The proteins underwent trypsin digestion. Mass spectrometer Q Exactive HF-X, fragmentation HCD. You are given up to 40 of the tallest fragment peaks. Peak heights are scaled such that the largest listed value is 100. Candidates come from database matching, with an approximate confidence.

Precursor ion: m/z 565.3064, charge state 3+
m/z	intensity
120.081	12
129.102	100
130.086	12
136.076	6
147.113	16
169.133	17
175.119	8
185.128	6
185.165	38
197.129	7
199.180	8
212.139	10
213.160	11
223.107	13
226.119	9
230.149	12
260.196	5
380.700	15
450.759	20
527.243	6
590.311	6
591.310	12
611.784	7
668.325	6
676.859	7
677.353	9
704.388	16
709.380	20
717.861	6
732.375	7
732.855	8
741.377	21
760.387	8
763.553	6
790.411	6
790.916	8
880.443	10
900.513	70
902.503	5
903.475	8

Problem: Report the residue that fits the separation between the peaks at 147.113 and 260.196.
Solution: The match is leucine or isoleucine (L/I): gap 113.083, residue mass 113.084.

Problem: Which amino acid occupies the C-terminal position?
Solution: K (lysine).

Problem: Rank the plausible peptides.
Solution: LVEGPHVREM(ox)NGVLK
P(correct): 98%

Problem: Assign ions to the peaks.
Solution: 129.10: y1-H2O, 130.09: y1-NH3, 147.11: y1, 185.17: a2, 213.16: b2, 260.20: y2, 591.31: y10-NH3 2+, 668.33: b12 2+, 676.86: y12 2+, 709.38: y13-CH4SO 2+, 717.86: b13 2+, 732.38: y13-H2O 2+, 741.38: y13 2+, 790.92: y14 2+

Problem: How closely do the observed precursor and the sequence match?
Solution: A theoretical m/z of 565.3067 puts the error at -0.4 ppm.

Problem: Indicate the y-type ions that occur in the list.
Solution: y1, y2, y12, y13 and y14.